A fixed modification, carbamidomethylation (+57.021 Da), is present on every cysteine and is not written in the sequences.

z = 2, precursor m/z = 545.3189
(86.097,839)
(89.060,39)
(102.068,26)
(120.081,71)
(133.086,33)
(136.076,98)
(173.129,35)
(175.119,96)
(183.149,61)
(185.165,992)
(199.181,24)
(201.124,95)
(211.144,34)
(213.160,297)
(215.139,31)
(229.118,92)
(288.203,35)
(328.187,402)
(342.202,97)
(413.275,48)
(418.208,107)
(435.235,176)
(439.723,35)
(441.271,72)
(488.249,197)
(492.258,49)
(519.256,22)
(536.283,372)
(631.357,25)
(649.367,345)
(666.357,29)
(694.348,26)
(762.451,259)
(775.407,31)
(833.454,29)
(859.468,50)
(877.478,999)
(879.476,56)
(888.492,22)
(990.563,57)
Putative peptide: VIDLLTPYR
ID confidence: firm, 99%
Modified residues: none; Elemental formula: C51H84N12O14; Monoisotopic mass: 1088.6230 Da; Precursor mass error: +0.2 ppm; Backbone bonds with an ion: 7 of 8; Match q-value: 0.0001; Protein's organism: Synechocystis sp.; Observed mass: 1088.623 Da; Order not fixed by the main ion series: P7-Y8
Peak labels: 175.119 is y1 | 435.235 is y3 | 536.283 is y4 | 649.367 is y5 | 762.451 is y6 | 877.478 is y7 | 990.563 is y8 | 213.160 is b2 | 328.187 is b3 | 441.271 is b4 | 418.208 is y3-NH3 | 519.256 is y4-NH3 | 631.357 is y5-H2O | 859.468 is y7-H2O | 185.165 is a2 | 413.275 is a4 | 201.124 is ID-CO internal | 215.139 is LT internal | 229.118 is ID internal | 342.202 is IDL internal | 86.097 is immonium L/I | 136.076 is immonium Y

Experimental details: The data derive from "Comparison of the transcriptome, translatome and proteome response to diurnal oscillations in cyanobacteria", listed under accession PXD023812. Sample organism: Synechocystis sp. PCC 6803 substr. GT-I. The peptides come from proteins digested with trypsin. Spectra were acquired by HCD fragmentation; the instrument was Q Exactive HF.